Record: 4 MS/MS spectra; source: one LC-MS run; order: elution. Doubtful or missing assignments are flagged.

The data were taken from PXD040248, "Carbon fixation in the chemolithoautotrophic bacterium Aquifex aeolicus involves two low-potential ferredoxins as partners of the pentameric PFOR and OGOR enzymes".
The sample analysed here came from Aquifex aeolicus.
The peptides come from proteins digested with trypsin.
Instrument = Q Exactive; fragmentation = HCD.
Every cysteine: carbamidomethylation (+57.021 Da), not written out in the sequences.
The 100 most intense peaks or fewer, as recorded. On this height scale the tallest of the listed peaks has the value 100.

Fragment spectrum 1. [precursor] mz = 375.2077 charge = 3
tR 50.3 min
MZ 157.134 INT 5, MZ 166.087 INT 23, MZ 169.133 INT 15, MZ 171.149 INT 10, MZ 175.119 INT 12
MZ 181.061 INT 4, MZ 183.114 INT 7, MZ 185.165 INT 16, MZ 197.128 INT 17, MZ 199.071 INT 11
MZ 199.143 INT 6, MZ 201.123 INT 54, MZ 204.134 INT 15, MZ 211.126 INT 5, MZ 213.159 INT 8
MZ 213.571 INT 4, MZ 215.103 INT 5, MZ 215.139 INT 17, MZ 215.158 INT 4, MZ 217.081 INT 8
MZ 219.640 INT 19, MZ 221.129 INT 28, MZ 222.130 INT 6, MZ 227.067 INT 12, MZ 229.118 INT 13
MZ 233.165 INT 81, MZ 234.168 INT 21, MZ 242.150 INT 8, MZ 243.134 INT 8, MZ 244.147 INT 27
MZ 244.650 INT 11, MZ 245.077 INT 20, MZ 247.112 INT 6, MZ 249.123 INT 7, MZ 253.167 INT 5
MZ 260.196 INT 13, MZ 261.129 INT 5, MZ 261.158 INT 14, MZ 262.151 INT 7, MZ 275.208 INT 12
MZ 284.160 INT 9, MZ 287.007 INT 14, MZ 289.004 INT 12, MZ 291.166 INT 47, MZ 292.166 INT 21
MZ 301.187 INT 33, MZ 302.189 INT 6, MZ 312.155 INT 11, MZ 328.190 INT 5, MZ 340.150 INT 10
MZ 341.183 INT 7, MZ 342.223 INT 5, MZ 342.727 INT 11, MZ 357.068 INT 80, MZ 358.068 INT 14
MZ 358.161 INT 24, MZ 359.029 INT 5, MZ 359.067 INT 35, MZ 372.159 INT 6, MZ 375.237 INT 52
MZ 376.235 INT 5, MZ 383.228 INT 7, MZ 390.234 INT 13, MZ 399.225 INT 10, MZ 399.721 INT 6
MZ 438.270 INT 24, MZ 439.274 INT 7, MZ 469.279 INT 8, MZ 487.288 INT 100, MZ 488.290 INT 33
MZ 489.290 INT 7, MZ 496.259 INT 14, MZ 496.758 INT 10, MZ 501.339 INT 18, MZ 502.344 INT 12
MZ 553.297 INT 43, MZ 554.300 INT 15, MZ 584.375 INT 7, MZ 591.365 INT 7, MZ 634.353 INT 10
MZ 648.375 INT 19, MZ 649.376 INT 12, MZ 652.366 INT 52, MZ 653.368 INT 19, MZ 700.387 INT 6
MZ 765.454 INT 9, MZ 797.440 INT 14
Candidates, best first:
1) IEDIVDYKK with an M+1 precursor (prob. 0.99)
Elemental formula: C51H83N11O17
Intensity explained: 21%
Bonds covered: 6 of 8
Annotation: [(211.126, "y3-NH3++"), (215.139, "a2"), (219.640, "y3++"), (243.134, "b2"), (275.208, "y2"), (340.150, "b3-H2O"), (358.161, "b3"), (383.228, "y6++"), (438.270, "y3"), (439.274, "y3 iso1"), (496.259, "y8-H2O++"), (496.758, "y8-H2O++ iso1"), (553.297, "y4"), (554.300, "y4 iso1"), (634.353, "y5-H2O"), (652.366, "y5"), (653.368, "y5 iso1"), (765.454, "y6")]

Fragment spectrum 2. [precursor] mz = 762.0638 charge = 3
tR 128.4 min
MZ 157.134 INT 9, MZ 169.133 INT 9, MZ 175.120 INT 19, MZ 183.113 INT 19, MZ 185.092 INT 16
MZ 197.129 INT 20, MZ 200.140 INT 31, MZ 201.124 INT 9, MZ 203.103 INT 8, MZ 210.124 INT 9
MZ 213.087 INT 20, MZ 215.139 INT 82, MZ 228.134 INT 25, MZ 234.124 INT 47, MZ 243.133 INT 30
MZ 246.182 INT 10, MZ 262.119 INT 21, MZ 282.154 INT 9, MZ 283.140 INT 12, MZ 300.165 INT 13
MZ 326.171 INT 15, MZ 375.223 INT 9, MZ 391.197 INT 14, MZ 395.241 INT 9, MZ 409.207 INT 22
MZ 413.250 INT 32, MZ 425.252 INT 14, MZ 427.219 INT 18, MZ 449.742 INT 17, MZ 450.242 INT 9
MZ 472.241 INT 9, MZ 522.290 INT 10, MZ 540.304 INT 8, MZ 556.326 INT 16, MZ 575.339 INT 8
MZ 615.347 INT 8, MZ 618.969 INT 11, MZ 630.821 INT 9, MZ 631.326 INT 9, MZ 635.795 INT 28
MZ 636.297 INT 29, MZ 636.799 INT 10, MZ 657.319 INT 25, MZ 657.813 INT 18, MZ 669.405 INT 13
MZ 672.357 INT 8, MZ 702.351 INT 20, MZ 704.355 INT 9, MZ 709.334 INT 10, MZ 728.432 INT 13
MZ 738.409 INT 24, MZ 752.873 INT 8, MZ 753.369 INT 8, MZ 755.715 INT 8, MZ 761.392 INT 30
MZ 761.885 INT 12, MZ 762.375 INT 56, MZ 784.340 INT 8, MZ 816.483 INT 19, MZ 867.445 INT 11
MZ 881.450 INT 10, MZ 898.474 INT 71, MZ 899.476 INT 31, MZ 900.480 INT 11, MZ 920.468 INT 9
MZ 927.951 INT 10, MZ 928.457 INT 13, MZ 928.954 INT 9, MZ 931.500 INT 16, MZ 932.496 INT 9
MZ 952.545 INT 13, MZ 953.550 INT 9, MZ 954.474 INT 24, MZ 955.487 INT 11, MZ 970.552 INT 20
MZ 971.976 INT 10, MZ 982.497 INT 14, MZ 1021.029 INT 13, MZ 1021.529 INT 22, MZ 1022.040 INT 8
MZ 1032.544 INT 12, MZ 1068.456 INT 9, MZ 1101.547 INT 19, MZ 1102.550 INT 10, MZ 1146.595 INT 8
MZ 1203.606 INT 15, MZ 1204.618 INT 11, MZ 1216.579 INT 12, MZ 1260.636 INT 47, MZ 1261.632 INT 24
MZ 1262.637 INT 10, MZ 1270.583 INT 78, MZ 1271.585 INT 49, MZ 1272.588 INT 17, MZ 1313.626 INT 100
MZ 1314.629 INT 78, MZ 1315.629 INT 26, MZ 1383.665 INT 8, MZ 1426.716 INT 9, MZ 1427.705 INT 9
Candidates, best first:
1) EITTLGNKIPDFSEYTVEVK with an M+1 precursor (prob. 0.99)
Elemental formula: C103H163N23O35
Intensity explained: 34%
Bonds covered: 12 of 19
Annotation: [(215.139, "a2"), (243.133, "b2"), (246.182, "y2"), (300.165, "internal GNK"), (326.171, "b3-H2O"), (375.223, "y3"), (413.250, "internal LGNK"), (427.219, "b4-H2O"), (540.304, "b5-H2O"), (575.339, "y5"), (615.347, "b6"), (657.319, "y11++"), (738.409, "y6"), (755.715, "precursor-H2O+++"), (867.445, "y7"), (952.545, "b9-H2O"), (953.550, "b9-H2O iso1"), (954.474, "y8"), (970.552, "b9"), (1021.029, "y18++"), (1021.529, "y18++ iso1"), (1101.547, "y9"), (1102.550, "y9 iso1"), (1216.579, "y10"), (1313.626, "y11"), (1314.629, "y11 iso1"), (1315.629, "y11 iso2"), (1426.716, "y12")]

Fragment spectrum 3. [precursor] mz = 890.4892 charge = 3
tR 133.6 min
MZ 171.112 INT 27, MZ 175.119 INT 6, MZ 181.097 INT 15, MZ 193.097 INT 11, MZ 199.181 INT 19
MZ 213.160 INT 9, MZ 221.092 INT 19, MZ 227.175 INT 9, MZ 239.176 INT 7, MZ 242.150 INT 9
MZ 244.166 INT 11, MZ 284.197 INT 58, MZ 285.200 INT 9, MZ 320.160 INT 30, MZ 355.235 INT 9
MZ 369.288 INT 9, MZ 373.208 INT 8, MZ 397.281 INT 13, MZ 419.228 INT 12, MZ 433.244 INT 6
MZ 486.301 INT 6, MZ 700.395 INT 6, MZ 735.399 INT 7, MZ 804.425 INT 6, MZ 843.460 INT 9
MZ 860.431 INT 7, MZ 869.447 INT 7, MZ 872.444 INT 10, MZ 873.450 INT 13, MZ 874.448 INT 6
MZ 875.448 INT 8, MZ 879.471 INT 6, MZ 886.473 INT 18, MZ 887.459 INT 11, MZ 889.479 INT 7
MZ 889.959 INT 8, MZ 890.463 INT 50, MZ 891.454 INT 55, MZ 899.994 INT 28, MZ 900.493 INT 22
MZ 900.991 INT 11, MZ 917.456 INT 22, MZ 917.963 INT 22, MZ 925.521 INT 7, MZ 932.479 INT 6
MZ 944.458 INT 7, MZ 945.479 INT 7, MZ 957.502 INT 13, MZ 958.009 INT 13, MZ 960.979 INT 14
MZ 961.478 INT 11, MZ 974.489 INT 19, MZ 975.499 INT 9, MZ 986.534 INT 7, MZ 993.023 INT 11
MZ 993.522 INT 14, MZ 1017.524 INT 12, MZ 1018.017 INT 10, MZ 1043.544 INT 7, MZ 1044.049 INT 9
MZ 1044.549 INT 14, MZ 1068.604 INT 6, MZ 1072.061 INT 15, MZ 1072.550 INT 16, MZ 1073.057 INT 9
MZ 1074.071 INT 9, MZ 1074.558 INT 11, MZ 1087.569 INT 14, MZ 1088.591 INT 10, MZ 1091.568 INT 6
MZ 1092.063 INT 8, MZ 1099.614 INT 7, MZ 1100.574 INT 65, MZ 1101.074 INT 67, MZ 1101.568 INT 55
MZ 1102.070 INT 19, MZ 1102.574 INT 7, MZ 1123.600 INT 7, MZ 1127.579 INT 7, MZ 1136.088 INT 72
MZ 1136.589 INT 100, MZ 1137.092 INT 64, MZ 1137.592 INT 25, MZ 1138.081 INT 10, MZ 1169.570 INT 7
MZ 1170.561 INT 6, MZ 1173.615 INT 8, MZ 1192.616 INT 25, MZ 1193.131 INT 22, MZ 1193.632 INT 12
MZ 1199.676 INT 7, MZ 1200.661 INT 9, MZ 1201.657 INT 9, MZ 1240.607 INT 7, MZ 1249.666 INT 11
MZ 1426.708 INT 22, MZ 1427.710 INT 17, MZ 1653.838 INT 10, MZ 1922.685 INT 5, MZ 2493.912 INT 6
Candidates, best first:
1) AVLIAGGTAN[+0.9840]NTRIDVTLGEGVANALR with an M+2 precursor (prob. 0.70)
2) AVLIAGGTANNTRIDVTLGEGVAN[+0.9840]ALR with an M+2 precursor (prob. 0.20)
Annotation (top candidate): [(171.112, "b2"), (175.119, "y1"), (242.150, "internal IAG"), (284.197, "b3"), (285.200, "b3 iso1"), (355.235, "internal LIAG"), (369.288, "a4"), (397.281, "b4"), (869.447, "y9-NH3"), (886.473, "y9"), (899.994, "y17++"), (900.493, "y17++ iso1"), (900.991, "y17++ iso2"), (957.502, "y18++"), (958.009, "y18++ iso1"), (993.023, "y19++"), (993.522, "y19++ iso1"), (1043.544, "y20++"), (1044.049, "y20++ iso1"), (1044.549, "y20++ iso2"), (1072.061, "y21++"), (1091.568, "y22-H2O++"), (1092.063, "y22-H2O++ iso1"), (1100.574, "y22++"), (1101.074, "y22++ iso1"), (1101.568, "y22++ iso2"), (1102.070, "y22++ iso3"), (1127.579, "y23-NH3++"), (1136.088, "y23++"), (1136.589, "y23++ iso1"), (1137.092, "y23++ iso2"), (1137.592, "y23++ iso3"), (1192.616, "y24++"), (1199.676, "y12")]

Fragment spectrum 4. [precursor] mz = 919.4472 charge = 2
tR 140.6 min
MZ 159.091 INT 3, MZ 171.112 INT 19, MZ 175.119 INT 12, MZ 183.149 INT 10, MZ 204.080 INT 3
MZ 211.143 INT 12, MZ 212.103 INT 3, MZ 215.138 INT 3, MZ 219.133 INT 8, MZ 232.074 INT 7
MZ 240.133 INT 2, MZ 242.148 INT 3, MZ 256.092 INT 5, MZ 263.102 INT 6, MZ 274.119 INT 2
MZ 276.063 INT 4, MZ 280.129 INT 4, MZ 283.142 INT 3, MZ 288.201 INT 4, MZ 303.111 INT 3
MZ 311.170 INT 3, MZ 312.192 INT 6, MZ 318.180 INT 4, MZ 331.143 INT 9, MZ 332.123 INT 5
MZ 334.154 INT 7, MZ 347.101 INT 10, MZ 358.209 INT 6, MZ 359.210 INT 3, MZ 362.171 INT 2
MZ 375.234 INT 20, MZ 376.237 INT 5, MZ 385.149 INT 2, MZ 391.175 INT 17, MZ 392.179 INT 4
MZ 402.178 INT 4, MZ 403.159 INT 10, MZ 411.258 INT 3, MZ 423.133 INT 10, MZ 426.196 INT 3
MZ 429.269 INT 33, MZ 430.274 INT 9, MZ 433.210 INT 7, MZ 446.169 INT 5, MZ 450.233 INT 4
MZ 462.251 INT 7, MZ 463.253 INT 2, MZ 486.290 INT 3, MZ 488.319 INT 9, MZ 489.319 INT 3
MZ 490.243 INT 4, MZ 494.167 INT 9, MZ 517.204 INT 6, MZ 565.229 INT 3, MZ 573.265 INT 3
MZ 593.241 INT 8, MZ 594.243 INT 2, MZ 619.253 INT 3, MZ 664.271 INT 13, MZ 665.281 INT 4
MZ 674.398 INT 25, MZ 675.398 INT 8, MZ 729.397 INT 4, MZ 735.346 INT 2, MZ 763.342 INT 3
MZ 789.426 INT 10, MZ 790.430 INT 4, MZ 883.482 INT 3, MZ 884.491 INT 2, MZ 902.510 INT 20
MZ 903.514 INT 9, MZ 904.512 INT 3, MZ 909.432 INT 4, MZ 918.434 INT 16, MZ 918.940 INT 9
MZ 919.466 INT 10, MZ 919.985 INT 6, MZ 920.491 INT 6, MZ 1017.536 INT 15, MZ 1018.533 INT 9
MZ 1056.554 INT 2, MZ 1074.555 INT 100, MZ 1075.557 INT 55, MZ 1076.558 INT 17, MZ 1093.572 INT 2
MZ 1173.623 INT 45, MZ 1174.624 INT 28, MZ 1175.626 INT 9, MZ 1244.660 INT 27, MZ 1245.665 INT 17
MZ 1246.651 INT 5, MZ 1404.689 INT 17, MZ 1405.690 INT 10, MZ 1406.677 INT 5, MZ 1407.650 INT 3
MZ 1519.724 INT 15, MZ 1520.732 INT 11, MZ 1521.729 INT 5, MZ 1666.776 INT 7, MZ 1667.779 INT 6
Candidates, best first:
1) AVFDCAVGDLDWISLR with an M+1 precursor (prob. 0.90)
Elemental formula: C82H125N21O25S
Intensity explained: 70%
Bonds covered: 14 of 15
Annotation: [(159.091, "imm. W"), (171.112, "b2"), (175.119, "y1"), (204.080, "internal CA-CO"), (232.074, "internal CA"), (263.102, "internal FD"), (276.063, "internal DC"), (288.201, "y2"), (318.180, "b3"), (331.143, "internal CAV"), (347.101, "internal DCA"), (358.209, "y3-NH3"), (362.171, "internal VFD"), (375.234, "y3"), (376.237, "y3 iso1"), (423.133, "internal FDC"), (433.210, "b4"), (446.169, "internal DCAV"), (488.319, "y4"), (489.319, "y4 iso1"), (494.167, "internal FDCA"), (593.241, "b5"), (594.243, "b5 iso1"), (664.271, "b6"), (674.398, "y5"), (675.398, "y5 iso1"), (735.346, "a7"), (763.342, "b7"), (789.426, "y6"), (790.430, "y6 iso1"), (902.510, "y7"), (903.514, "y7 iso1"), (904.512, "y7 iso2"), (1017.536, "y8"), (1018.533, "y8 iso1"), (1056.554, "y9-H2O"), (1074.555, "y9"), (1075.557, "y9 iso1"), (1076.558, "y9 iso2"), (1173.623, "y10"), (1174.624, "y10 iso1"), (1175.626, "y10 iso2"), (1244.660, "y11"), (1245.665, "y11 iso1"), (1404.689, "y12"), (1405.690, "y12 iso1"), (1519.724, "y13"), (1520.732, "y13 iso1"), (1521.729, "y13 iso2"), (1666.776, "y14"), (1667.779, "y14 iso1")]